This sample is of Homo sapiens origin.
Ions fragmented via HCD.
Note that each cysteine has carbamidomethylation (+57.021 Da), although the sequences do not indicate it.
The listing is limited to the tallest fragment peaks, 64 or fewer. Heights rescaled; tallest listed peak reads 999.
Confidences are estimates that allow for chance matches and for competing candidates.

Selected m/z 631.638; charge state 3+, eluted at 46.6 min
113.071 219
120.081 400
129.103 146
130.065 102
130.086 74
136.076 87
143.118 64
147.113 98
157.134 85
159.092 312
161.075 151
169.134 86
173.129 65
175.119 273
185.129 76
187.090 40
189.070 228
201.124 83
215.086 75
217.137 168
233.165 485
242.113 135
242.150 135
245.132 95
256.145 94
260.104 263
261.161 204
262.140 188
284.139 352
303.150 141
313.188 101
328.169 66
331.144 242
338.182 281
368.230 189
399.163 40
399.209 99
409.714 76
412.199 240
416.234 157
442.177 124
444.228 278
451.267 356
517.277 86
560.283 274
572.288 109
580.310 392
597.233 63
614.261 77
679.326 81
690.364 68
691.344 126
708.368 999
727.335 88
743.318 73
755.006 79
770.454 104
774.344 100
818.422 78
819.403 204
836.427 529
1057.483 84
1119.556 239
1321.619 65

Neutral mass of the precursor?
Using (m/z − 1.00728) × 3, the mass is 1891.892 Da.

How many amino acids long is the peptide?
Number of residues: 16.

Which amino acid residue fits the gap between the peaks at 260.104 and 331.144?
The interval measures 71.040 and matches alanine (A), residue mass 71.037.

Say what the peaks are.
| m/z | ion |
|---|---|
| 708.368 | y5+ |
| 836.427 | y6+ |
| 580.310 | y4+ |
| 451.267 | y3+ |
| 284.139 | int PW |
| 159.092 | imm(W) |
| 338.182 | y2+ |
| 444.228 | b5+ |
| 560.283 | y8++ |
| 175.119 | y1+ |
| 260.104 | b3+ |
| 331.144 | b4+ |
| 412.199 | int PWQ |
| 1119.556 | y8+ |
| 189.070 | b2+ |
| 819.403 | y6-NH3+ |
| 416.234 | a5+ |
| 161.075 | a2+ |
| 303.150 | a4+ |
| 242.150 | int LQ |
| 691.344 | y5-NH3+ |
| 572.288 | b6+ |
| 313.188 | int ALQ |
| 774.344 | b8+ |
| 256.145 | int PW-CO |
| 136.076 | imm(Y) |
| 157.134 | int AL-CO |
| 1057.483 | b10+ |
| 818.422 | y6-H2O+ |
| 409.714 | y6-H2O++ |
| 185.129 | int AL |
| 690.364 | y5-H2O+ |
| 1321.619 | y10+ |

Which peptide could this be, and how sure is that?
GMAALQSDPWQQELYR (99%)

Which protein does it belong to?
Very long-chain specific acyl-CoA dehydrogenase, mitochondrial (ACADVL, P49748), residues 617 to 632.

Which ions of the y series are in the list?
y1, y2, y3, y4, y5, y6, y8 and y10.